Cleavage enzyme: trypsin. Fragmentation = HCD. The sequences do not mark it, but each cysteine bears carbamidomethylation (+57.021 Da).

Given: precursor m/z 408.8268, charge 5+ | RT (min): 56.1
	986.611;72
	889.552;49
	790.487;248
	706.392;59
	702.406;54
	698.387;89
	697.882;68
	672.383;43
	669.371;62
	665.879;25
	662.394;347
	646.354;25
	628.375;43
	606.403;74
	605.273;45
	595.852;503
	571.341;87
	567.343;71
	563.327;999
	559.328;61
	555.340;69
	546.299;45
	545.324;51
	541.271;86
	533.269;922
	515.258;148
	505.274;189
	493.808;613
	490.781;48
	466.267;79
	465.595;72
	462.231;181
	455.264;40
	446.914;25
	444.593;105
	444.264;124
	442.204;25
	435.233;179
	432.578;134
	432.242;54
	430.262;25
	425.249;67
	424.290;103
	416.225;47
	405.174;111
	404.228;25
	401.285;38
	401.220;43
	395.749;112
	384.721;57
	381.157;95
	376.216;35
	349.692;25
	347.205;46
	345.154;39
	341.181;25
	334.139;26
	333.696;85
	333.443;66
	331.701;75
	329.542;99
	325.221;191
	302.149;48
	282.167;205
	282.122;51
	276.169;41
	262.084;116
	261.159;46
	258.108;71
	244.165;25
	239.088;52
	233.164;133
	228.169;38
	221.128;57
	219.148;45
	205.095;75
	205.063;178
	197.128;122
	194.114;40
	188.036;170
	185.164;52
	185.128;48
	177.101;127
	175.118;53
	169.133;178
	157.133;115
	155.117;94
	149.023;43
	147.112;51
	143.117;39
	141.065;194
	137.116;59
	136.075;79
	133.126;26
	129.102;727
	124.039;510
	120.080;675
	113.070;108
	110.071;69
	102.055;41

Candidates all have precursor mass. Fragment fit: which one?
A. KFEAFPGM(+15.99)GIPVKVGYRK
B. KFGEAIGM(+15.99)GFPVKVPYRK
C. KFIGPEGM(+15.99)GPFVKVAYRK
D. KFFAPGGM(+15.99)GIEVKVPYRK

B: KFGEAIGM(+15.99)GFPVKVPYRK. Matched b and y ions by option: 2 for A, 20 for B, 3 for C and 9 for D.

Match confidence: very strong
Peak annotations:
| m/z | ion |
|---|---|
| 102.055 | immonium E |
| 120.080 | immonium F |
| 129.102 | y1-H2O |
| 136.075 | immonium Y |
| 147.112 | y1 |
| 157.133 | int AI-CO |
| 169.133 | int PV-CO |
| 177.101 | int FG-CO |
| 185.128 | int AI |
| 197.128 | int PV |
| 205.063 | int GM(+15.99) |
| 205.095 | int FG |
| 228.169 | int VK |
| 258.108 | int GEA |
| 262.084 | int GM(+15.99)G |
| 276.169 | b2 |
| 282.167 | y4++ |
| 302.149 | int GFP |
| 325.221 | int PVK |
| 329.542 | y8+++ |
| 331.701 | y5++ |
| 334.139 | int FGE |
| 395.749 | y6++ |
| 405.174 | int FGEA |
| 424.290 | int PVKV |
| 462.231 | b4 |
| 465.595 | y12+++ |
| 493.808 | y8++ |
| 505.274 | a5 |
| 515.258 | b5-H2O |
| 533.269 | b5 |
| 546.299 | y4-NH3 |
| 563.327 | y4 |
| 567.343 | y9++ |
| 595.852 | y10++ |
| 646.354 | b6 |
| 662.394 | y5 |
| 665.879 | y12-CH4SO++ |
| 669.371 | y11++ |
| 697.882 | y12++ |
| 698.387 | y12++ iso1 |
| 790.487 | y6 |
| 889.552 | y7 |
| 986.611 | y8 |